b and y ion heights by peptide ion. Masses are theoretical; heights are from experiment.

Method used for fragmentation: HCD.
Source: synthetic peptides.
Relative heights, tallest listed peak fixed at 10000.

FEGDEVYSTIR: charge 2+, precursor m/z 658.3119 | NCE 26
175.119:600 [y1]
277.118:7500 [b2]
288.203:300 [y2]
334.140:1100 [b3]
389.251:700 [y3]
449.167:1400 [b4]
476.283:2700 [y4]
578.209:800 [b5]
584.778:400 [y10^2]
639.346:6602 [y5]
677.278:700 [b6]
738.414:2900 [y6]
840.341:100 [b7]
867.457:1899 [y7]
982.484:900 [y8]
1039.505:10000 [y9]
1168.548:1100 [y10]

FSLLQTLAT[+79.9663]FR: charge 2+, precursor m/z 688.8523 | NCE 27
175.119:1801 [y1]
235.108:2700 [b2]
322.187:3601 [y2]
348.192:5400 [b3]
461.276:3899 [b4]
503.201:1600 [y3]
515.260:700 [y8^2]
571.802:1300 [y9^2]
574.238:3101 [y4]
589.334:3301 [b5]
687.323:3501 [y5]
690.382:5601 [b6]
788.370:10000 [y6]
916.429:3701 [y7]
1029.513:5698 [y8]
1142.597:1400 [y9]
1229.629:800 [y10]

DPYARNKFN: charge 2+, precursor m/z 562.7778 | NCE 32
133.061:700 [y1]
213.087:1000 [b2]
280.129:1200 [y2]
376.150:300 [b3]
423.217:600 [b7^2]
456.738:700 [y7^2]
496.751:5898 [b8^2]
505.264:10000 [y8^2]
749.405:1300 [y6]
845.426:1000 [b7]
912.469:1300 [y7]

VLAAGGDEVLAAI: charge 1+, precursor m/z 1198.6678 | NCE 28
213.160:200 [b2]
284.197:700 [b3]
355.234:900 [b4]
412.255:300 [b5]
469.277:400 [b6]
486.329:100 [y5]
584.304:1600 [b7]
713.346:10000 [b8]
812.415:8999 [b9]
844.441:100 [y9]
915.478:200 [y10]
925.499:4800 [b10]
986.515:300 [y11]
996.536:4199 [b11]
1067.573:2100 [b12]

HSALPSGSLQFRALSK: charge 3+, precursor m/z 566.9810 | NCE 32
147.113:1400 [y1]
225.098:3501 [b2]
234.145:1700 [y2]
253.640:200 [b5^2]
296.135:1500 [b3]
297.156:200 [b6^2]
347.229:200 [y3]
409.219:3000 [b4]
418.266:100 [y4]
425.251:100 [y7^2]
481.793:600 [y8^2]
525.309:200 [y9^2]
553.819:600 [y10^2]
574.367:600 [y5]
597.336:700 [y11^2]
645.862:10000 [y12^2]
650.326:700 [b7]
676.857:800 [b13^2]
702.404:1801 [y13^2]
721.436:2000 [y6]
733.399:900 [b14^2]
737.358:1400 [b8]
737.922:1500 [y14^2]
776.915:1000 [b15^2]
781.438:2900 [y15^2]
849.494:2500 [y7]
962.578:700 [y8]
1049.610:400 [y9]
1106.632:900 [y10]
1193.664:1200 [y11]
1290.716:2200 [y12]

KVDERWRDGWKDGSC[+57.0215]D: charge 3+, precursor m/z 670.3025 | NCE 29
134.045:2069 [y1]
228.171:690 [b2]
294.075:10000 [y2]
343.198:3794 [b3]
381.107:690 [y3]
438.129:1034 [y4]
472.240:690 [b4]
485.764:1034 [b7^2]
543.278:9653 [b8^2]
553.156:690 [y5]
571.789:690 [b9^2]
664.828:2069 [b10^2]
681.251:690 [y6]
691.283:690 [y11^2]
728.876:5173 [b11^2]
769.334:1379 [y12^2]
786.389:7588 [b12^2]
814.900:2413 [b13^2]
833.855:5173 [y13^2]
858.416:3103 [b14^2]
891.368:2758 [y14^2]
924.352:2069 [y8]
940.903:2069 [y15^2]

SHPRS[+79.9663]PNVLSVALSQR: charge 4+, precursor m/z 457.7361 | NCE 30
175.119:2300 [y1]
225.098:5098 [b2]
252.150:500 [y4^2]
303.178:1000 [y2]
385.848:500 [b10^3]
390.210:10000 [y3]
428.677:1100 [b7^2]
478.211:3799 [b8^2]
503.294:6699 [y4]
534.753:3101 [b9^2]
574.331:4500 [y5]
578.269:2300 [b10^2]
627.803:900 [b11^2]
663.322:1000 [b12^2]
955.415:600 [b8]

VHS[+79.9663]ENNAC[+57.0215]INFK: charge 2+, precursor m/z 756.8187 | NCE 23
147.113:1200 [y1]
237.135:10000 [b2]
294.181:2000 [y2]
404.133:700 [b3]
408.224:3101 [y3]
521.308:1500 [y4]
647.219:1100 [b5]
681.339:2800 [y5]
707.284:9199 [y11^2]
752.376:2100 [y6]
761.261:1300 [b6]
832.299:1801 [b7]
980.462:2200 [y8]
992.329:1899 [b8]
1105.413:2400 [b9]
1109.504:2300 [y9]
1219.456:2000 [b10]
1276.503:9702 [y10]
1366.525:1200 [b11]

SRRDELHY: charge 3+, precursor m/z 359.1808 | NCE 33
182.081:1600 [y1]
200.624:500 [b3^2]
244.140:300 [b2]
258.138:5298 [b4^2]
319.140:700 [y2]
322.659:10000 [b5^2]
379.201:1899 [b6^2]
447.731:800 [b7^2]
515.268:300 [b4]
644.311:200 [b5]
757.395:500 [b6]

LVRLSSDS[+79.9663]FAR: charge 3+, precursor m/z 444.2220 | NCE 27
175.119:10000 [y1]
213.160:7202 [b2]
246.156:7402 [y2]
285.192:2800 [b5^2]
369.261:2900 [b3]
393.224:6299 [y3]
482.345:2100 [b4]
559.753:8198 [y9^2]
569.377:5200 [b5]
609.287:6899 [y10^2]
656.409:6401 [b6]
762.282:1200 [y6]
771.436:3501 [b7]

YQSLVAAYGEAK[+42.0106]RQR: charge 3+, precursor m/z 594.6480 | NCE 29
292.129:1300 [b2]
379.161:200 [b3]
525.278:100 [y8^2]
560.797:500 [y9^2]
596.315:2000 [y10^2]
645.849:2100 [y11^2]
702.391:1200 [y12^2]
745.907:10000 [y13^2]
809.937:900 [y14^2]